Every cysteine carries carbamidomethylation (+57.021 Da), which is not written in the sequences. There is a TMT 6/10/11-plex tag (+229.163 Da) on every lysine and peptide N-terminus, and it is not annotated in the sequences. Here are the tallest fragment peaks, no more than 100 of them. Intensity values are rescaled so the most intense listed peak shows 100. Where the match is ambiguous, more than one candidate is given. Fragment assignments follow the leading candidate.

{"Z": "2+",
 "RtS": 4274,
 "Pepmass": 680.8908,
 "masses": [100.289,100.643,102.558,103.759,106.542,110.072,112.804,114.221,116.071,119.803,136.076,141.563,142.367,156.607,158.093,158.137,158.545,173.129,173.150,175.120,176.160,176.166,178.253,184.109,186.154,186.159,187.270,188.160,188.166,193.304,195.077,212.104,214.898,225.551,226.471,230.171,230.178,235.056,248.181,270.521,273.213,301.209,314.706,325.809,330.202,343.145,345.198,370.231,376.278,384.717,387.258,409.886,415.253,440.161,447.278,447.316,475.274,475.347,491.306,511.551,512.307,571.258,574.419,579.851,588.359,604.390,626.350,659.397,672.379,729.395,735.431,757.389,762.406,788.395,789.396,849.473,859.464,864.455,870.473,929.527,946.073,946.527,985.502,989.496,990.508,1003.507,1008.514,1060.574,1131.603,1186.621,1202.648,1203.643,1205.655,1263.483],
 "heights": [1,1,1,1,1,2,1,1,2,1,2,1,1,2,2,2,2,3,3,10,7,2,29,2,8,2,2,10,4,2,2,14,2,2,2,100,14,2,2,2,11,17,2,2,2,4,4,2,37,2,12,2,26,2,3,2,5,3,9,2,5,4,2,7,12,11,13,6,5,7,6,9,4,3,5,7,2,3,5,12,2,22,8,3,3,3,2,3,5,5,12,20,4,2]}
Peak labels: 376.278: y1 +K, 491.306: y2 +D, 604.390: y3 +L, 735.431: y4 +M, 849.473: y5 +N, 946.527: y6 +P, 1060.574: y7 +N, 301.209: b1 +A, 415.253: b2 +N, 512.307: b3 +P, 626.350: b4 +N, 757.389: b5 +M, 870.473: b6 +L, 985.502: b7 +D, 273.213: a1, 387.258: a2, 729.395: a5, 672.379: parent-NH3 2+, 343.145: int(PNM), 571.258: int(PNMLD), 230.171: tag ion
Putative IDs:
#1 ANPNMLDK | very strong, 99%
Mods: only the fixed ones | Calculated mass: 1359.7586 Da | Error: +6.2 ppm | Backbone bonds with an ion: 7 of 7 | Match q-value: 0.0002 | Source protein: Ribosome-recycling factor (frr, B8FRG2) | Location: 32-39 | Measured neutral mass: 1359.767 Da

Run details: The specimen is from Desulfitobacterium hafniense DCB-2. Sample details: strain: DCB-2; material: cells; extract: OFF-Gel peptide fraction; fraction: 07. The proteins had been digested by trypsin. Instrument used: Orbitrap Fusion Lumos. Fragmentation used: HCD.